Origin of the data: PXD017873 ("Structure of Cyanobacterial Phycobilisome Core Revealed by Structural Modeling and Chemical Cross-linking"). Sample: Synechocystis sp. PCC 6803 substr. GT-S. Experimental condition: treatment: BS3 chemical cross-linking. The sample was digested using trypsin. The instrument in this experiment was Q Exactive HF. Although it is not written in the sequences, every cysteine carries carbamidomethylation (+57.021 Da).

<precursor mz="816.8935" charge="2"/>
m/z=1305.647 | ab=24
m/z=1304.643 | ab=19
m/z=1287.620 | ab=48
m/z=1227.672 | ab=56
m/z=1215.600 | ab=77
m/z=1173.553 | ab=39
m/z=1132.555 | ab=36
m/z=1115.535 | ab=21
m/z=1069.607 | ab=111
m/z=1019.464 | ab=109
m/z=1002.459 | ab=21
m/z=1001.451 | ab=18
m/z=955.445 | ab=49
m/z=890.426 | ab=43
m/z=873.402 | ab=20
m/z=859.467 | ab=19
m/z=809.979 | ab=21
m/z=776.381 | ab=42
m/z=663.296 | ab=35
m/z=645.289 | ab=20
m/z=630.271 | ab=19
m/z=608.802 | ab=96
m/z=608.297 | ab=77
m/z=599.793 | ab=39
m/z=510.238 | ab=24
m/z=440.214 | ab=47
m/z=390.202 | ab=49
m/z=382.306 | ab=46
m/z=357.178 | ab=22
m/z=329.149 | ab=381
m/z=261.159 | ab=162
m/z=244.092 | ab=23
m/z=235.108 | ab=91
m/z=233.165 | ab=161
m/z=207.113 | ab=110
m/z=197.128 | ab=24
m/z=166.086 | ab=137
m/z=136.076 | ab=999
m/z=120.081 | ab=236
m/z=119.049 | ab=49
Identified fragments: 136.08: Imm-Y, 329.15: y(2)+, 120.08: Imm-F, 261.16: b(2)+, 233.17: a(2)+, 166.09: y(1)+, 207.11: int. AY-CO, 1019.46: b(9)+, 235.11: int. AY, 1215.60: b(11)-H2O+, 390.20: b(3)+, 1287.62: b(12)-NH3+, 890.43: b(8)+, 776.38: b(7)+, 1132.56: b(10)+, 663.30: b(6)+, 1305.65: b(12)+ M+1, 244.09: int. NE, 357.18: int. ELN, 1002.46: b(9)-H2O+ M+1, 1115.54: b(10)-NH3+, 873.40: b(8)-NH3+, 645.29: b(6)-H2O+, 1304.64: b(12)+, 1001.45: b(9)-H2O+
ID: FLEGSELNELTAYF (almost certain, 99%)
Monoisotopic mass: 1631.7719 Da
Mass error: +0.3 ppm
Cleavages seen: 9 of 13
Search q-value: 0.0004
Taxon: Synechocystis sp.
Order not shown by the fragments: F1-L2, G4-E6, T11-A12